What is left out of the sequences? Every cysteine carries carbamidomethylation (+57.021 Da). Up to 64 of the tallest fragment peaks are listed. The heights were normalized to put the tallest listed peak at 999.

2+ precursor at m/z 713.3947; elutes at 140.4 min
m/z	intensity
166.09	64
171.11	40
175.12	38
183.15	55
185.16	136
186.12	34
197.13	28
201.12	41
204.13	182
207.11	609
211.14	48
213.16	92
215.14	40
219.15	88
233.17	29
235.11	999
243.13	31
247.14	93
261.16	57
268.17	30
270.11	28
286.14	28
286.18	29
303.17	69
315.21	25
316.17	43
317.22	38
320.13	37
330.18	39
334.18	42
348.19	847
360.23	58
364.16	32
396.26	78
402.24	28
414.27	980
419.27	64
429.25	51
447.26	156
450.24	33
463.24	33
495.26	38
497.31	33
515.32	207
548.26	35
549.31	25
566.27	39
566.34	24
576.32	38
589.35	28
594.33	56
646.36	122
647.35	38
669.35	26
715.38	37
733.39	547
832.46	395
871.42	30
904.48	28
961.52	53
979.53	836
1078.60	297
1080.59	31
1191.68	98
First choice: SFLVFVSMTPLGK - almost certain
Elemental formula: C68H108N14O17S
Bond coverage: 10 of 12
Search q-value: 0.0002
Protein match: Thiamine-binding protein domain-containing protein (aq_2067, O67847)
Protein positions: 47-59
Species: Aquifex aeolicus
Order not fixed by the main ion series: S1-F2, G12-K13
Peak labels: 235.11: b2; 414.27: y4; 348.19: b3; 979.53: y9; 207.11: a2; 733.39: y7; 832.46: y8; 1078.60: y10; 515.32: y5; 204.13: y2; 447.26: b4; 185.16: LV-CO internal; 646.36: y6; 1191.68: y11; 247.14: VF internal; 213.16: LV internal; 219.15: VF-CO internal; 396.26: y4-H2O; 419.27: a4; 360.23: FLV internal; 261.16: FL internal; 594.33: b5; 183.15: PL-CO internal; 961.52: y9-H2O; 429.25: b4-H2O; 211.14: PL internal; 316.17: FVS-H2O internal; 334.18: FVS internal; 171.11: LG internal; 330.18: b3-H2O; 576.32: b5-H2O; 317.22: y3; 715.38: y7-H2O; 320.13: SMT internal; 186.12: y2-H2O; 497.31: y5-H2O; 268.17: PLG internal; 233.17: FL-CO internal; 566.34: a5

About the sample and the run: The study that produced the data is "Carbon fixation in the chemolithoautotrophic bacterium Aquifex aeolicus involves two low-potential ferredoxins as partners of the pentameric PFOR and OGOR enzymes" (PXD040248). The sample derives from Aquifex aeolicus. Conditions of this sample: strain: VF5; material: cells; medium: SME mineral medium with thiosulfate under H2/CO2; time: late exponential phase; extract: total protein extract (5% SDS), S-Trap digestion. The sample was digested using trypsin. Data were collected with HCD fragmentation on Q Exactive.